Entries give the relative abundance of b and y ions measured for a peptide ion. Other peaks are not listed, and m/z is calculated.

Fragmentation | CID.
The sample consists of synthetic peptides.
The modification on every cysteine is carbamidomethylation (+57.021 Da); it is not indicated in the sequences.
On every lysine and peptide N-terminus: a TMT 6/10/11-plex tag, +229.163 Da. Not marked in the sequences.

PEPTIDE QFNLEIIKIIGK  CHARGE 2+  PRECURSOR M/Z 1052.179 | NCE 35
358.23	21 b1
376.28	12 y1
433.30	43 y2
505.30	15 b2
546.38	34 y3
565.41	4 y6^2+
619.34	37 b3
621.95	12 y7^2+
659.47	35 y4
686.47	5 y8^2+
722.95	42 b8^2+
732.42	26 b4
743.01	8 y9^2+
779.49	66 b9^2+
800.03	8 y10^2+
836.03	56 b10^2+
861.47	88 b5
864.54	19 b11^2+
873.57	40 y11^2+
974.55	100 b6
1016.72	66 y5
1087.63	42 b7
1129.81	54 y6
1242.89	48 y7
1371.93	36 y8
1444.89	40 b8
1485.02	16 y9
1557.98	33 b9
1599.06	15 y10
1671.06	33 b10
1728.08	11 b11
1746.13	25 y11

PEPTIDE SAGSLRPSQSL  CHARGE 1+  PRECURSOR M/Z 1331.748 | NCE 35
388.24	4 b2
445.26	13 b3
531.28	10 y5
532.29	38 b4
645.38	42 b5
687.38	13 y6
800.46	17 y7
801.48	100 b6
887.49	6 y8
898.53	1 b7
944.52	16 y9
985.56	17 b8
1015.55	23 y10
1113.62	23 b9
1200.65	67 b10

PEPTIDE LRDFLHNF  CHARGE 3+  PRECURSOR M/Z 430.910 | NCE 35
166.09	5 y1
280.13	12 y2
307.69	24 b3^2+
343.25	7 b1
396.69	3 y6^2+
437.77	12 b5^2+
506.30	100 b6^2+
530.27	2 y4
563.32	76 b7^2+
614.38	2 b3
677.34	5 y5

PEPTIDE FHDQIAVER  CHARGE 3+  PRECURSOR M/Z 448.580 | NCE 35
175.12	7 y1
257.65	9 b2^2+
294.18	2 y5^2+
304.16	5 y2
315.17	37 b3^2+
358.21	4 y6^2+
377.24	9 b1
379.20	100 b4^2+
403.23	21 y3
415.72	10 y7^2+
435.74	46 b5^2+
471.26	17 b6^2+
474.27	82 y4
484.25	3 y8^2+
514.30	21 b2
520.79	4 b7^2+
585.31	6 b8^2+
587.35	40 y5
629.32	17 b3
715.41	9 y6
757.38	4 b4
830.44	2 y7

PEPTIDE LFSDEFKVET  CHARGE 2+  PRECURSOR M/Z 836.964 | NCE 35
343.25	15 b1
490.32	10 b2
577.35	5 b3
663.38	51 b7^2+
692.38	57 b4
705.43	10 y4
712.91	46 b8^2+
777.43	100 b9^2+
821.42	14 b5
852.50	14 y5
968.49	8 b6
981.55	42 y6
1096.57	9 y7
1183.60	19 y8
1330.67	31 y9

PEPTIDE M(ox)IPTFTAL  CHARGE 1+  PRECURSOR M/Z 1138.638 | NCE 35
377.21	25 b1
490.29	79 b2
587.34	2 b3
649.36	27 y6
688.39	15 b4
762.44	20 y7
835.46	63 b5
936.51	76 b6
1007.54	100 b7

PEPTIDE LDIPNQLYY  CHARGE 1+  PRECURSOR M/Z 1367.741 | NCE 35
458.28	18 b2
571.37	100 b3
668.42	2 b4
782.46	8 b5
797.38	11 y6
910.52	39 b6
1023.60	64 b7
1025.49	2 y8
1186.67	88 b8

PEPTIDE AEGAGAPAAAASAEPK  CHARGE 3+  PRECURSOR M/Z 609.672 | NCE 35
376.28	13 y1
416.24	2 y6^2+
430.25	4 b2
451.76	3 y7^2+
473.33	100 y2
487.27	3 b3
558.31	5 b4
571.32	5 y10^2+
602.37	21 y3
615.33	1 b5
635.35	2 y12^2+
670.87	2 y13^2+
673.41	15 y4
686.37	18 b6
699.38	1 y14^2+
760.44	30 y5
831.48	3 y6
854.46	3 b8
925.49	6 b9
996.53	6 b10
1044.59	1 y9
1067.57	6 b11

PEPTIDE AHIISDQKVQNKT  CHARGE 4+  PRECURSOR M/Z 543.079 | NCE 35
276.18	11 b3^2+
301.21	2 b1
332.72	22 b4^2+
360.22	2 y4^2+
376.24	6 b5^2+
433.75	16 b6^2+
435.27	2 y7^3+
438.27	29 b2
451.27	45 b8^3+
473.62	2 y8^3+
477.32	8 y2
484.30	39 b9^3+
497.78	9 b7^2+
502.63	6 y9^3+
526.98	37 b10^3+
551.35	23 b3
565.00	8 b11^3+
578.02	3 y11^3+
588.38	12 y6^2+
591.37	19 y3
652.41	22 y7^2+
664.43	4 b4
676.41	9 b8^2+
709.92	17 y8^2+
719.42	17 y4
725.94	11 b9^2+
751.47	1 b5
753.44	100 y9^2+
789.97	2 b10^2+
809.98	17 y10^2+
818.49	6 y5
866.49	1 b6

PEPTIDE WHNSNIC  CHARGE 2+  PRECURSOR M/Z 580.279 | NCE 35
179.05	4 y1
292.13	5 y2
377.70	2 b4^2+
406.18	2 y3
416.25	2 b1
434.72	41 b5^2+
491.26	100 b6^2+
493.21	2 y4
553.31	5 b2
607.25	1 y5
667.35	3 b3
754.38	3 b4
868.43	8 b5
981.51	8 b6

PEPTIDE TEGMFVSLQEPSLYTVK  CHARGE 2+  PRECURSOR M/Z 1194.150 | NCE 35
376.28	15 y1
460.26	11 b2
475.34	10 y2
517.28	8 b3
576.39	16 y3
647.37	2 y9^2+
648.32	22 b4
739.46	17 y4
795.39	40 b5
796.96	13 y12^2+
852.54	6 y5
894.46	51 b6
939.57	4 y6
964.52	4 y15^2+
981.49	24 b7
1036.62	100 y7
1094.58	27 b8
1165.67	26 y8
1222.63	31 b9
1293.73	26 y9
1351.68	77 b10
1406.81	16 y10
1448.73	1 b11
1493.84	47 y11
1535.76	4 b12
1592.91	14 y12
1648.85	6 b13
1739.98	8 y13
1811.91	7 b14
1871.02	1 y14
1912.96	4 b15
1928.04	9 y15

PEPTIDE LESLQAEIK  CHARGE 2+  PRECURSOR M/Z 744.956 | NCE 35
343.25	36 b1
345.22	1 y4^2+
376.28	91 y1
472.30	59 b2
489.36	84 y2
559.33	39 b3
573.83	2 y8^2+
618.40	49 y3
672.41	39 b4
689.44	69 y4
800.47	70 b5
817.50	50 y5
871.51	41 b6
930.58	28 y6
1000.55	100 b7
1017.61	65 y7
1113.64	37 b8
1146.66	56 y8

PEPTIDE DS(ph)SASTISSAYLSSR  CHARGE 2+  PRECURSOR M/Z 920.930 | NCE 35
345.20	28 b1
349.18	5 y3
462.27	7 y4
512.20	12 b2
542.79	1 y10^2+
599.23	5 b3
621.82	1 y12^2+
625.33	11 y5
670.26	15 b4
696.37	8 y6
748.84	4 y14^2+
757.30	4 b5
783.40	14 y7
858.34	100 b6
870.43	40 y8
971.43	3 b7
983.52	16 y9
1084.56	18 y10
1171.60	25 y11
1216.53	2 b10
1242.63	15 y12
1329.66	46 y13
1379.59	5 b11
1492.68	5 b12
1496.66	14 y14
1666.74	3 b14

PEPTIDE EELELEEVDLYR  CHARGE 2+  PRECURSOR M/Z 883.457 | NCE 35
338.18	4 y2
359.21	13 b1
451.27	88 y3
488.26	38 b2
566.29	9 y4
601.34	28 b3
665.36	31 y5
704.35	1 y11^2+
730.38	71 b4
794.40	35 y6
843.47	53 b5
923.45	14 y7
972.51	52 b6
1036.53	46 y8
1101.55	68 b7
1165.57	23 y9
1200.62	20 b8
1278.66	32 y10
1315.65	100 b9
1407.70	17 y11
1428.73	16 b10
1591.79	13 b11